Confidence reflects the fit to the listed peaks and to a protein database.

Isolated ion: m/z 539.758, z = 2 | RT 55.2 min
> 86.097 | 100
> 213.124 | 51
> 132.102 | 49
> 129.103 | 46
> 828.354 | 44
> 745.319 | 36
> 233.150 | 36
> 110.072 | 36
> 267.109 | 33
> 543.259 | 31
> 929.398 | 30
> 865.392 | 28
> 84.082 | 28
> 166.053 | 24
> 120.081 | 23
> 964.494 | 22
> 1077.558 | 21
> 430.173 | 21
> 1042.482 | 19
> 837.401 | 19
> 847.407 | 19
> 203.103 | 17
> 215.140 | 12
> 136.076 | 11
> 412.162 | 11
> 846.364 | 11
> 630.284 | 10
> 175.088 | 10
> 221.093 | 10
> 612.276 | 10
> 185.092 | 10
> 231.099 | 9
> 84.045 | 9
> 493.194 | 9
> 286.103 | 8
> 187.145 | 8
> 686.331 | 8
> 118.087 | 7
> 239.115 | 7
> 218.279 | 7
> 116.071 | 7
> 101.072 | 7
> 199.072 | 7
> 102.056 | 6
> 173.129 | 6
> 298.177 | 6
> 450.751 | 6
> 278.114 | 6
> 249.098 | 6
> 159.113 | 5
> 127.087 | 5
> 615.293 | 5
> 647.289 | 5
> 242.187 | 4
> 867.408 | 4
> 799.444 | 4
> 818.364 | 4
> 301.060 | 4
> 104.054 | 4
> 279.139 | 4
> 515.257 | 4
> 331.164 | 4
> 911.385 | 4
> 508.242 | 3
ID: HEYLSDTTL
Confidence: 0.99
Mods: none | Bond coverage: 7 of 8 | Protein: Actin filament-associated protein 1-like 1 (AFAP1L1, Q8TED9) | Taxon: Homo sapiens | Residues whose order the peaks leave open: H1-E2
Peaks accounted for: 132.10 (y1), 233.15 (y2), 267.11 (b2), 430.17 (b3), 543.26 (b4), 630.28 (b5), 745.32 (b6), 846.36 (b7), 215.14 (y2-18), 249.10 (b2-18), 412.16 (b3-18), 612.28 (b5-18), 828.35 (b7-18), 929.40 (b8-18), 239.12 (a2), 818.36 (a7), 185.09 (int. TT-18), 203.10 (int. TT), 84.05 (imm(E-18)), 86.10 (imm(L/I)), 102.06 (imm(E)), 110.07 (imm(H)), 136.08 (imm(Y))

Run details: This one is from Homo sapiens. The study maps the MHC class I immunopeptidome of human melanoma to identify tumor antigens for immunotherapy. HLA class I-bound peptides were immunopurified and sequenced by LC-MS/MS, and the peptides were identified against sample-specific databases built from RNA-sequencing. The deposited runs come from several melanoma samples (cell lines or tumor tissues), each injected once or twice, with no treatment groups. Recorded for this sample: extract: MHC class I immunoprecipitated peptides. Was there a digestion step? No, the peptides were measured without protease treatment. The instrument in this experiment was orbitrap.